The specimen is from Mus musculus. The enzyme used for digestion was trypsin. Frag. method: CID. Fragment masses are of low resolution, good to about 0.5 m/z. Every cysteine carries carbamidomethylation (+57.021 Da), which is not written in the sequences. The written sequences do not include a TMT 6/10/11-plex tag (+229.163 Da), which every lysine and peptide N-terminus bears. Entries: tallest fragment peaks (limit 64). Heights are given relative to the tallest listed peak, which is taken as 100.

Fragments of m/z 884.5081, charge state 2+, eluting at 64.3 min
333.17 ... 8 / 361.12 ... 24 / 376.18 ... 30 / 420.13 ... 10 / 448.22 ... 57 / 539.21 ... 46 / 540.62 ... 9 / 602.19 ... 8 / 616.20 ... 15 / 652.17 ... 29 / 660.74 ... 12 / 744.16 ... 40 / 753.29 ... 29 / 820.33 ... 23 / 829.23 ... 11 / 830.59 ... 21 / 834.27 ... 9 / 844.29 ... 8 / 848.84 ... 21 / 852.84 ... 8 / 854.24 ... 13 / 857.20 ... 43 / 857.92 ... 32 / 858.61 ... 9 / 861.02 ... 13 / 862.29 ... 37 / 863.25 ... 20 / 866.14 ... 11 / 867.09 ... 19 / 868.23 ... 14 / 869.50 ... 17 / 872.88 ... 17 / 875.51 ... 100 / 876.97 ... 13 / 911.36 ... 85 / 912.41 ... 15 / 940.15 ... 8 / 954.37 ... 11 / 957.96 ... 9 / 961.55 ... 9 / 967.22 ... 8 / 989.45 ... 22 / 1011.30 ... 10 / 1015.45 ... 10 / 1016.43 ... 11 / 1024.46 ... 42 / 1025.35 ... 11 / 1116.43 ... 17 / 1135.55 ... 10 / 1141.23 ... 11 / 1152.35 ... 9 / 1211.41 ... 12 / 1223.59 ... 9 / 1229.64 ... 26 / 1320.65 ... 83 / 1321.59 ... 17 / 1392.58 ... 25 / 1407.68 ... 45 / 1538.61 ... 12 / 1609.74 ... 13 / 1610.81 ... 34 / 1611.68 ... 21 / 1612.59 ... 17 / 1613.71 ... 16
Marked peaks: a1 = 333.17 | b1 = 361.12 | y1 = 376.18 | a2 = 420.13 | b2 = 448.22 | y2 = 539.21 | b4 = 616.20 | y3 = 652.17 | y10²⁺ = 660.74 | b5 = 744.16 | y4 = 753.29 | y5 = 854.24 | b6 = 857.20 | precursor-H2O²⁺ = 875.51 | y6 = 911.36 | y6+i = 912.41 | b8 = 1015.45 | y7 = 1024.46 | y7+i = 1025.35 | b9 = 1116.43 | y8-NH3 = 1135.55 | y8 = 1152.35 | b10-H2O = 1211.41 | y9 = 1223.59 | b10 = 1229.64 | y10 = 1320.65 | y10+i = 1321.59 | b11 = 1392.58 | y11 = 1407.68
Proposed peptide: MSPAQLGTTIYK, very high
PTMs: only the fixed ones
Chemical formula: C74[13C]8H136N16[15N]2O22S
Precursor mass error: +0.6 ppm
Cleavages seen: 11 of 11
Source protein: Succinate--CoA ligase [ADP/GDP-forming] subunit alpha, mitochondrial (Suclg1, Q9WUM5)
Location: 327-338
Observed mass: 1767.002 Da
Specificity: one end was not made by the enzyme
Residues the ladder does not order: none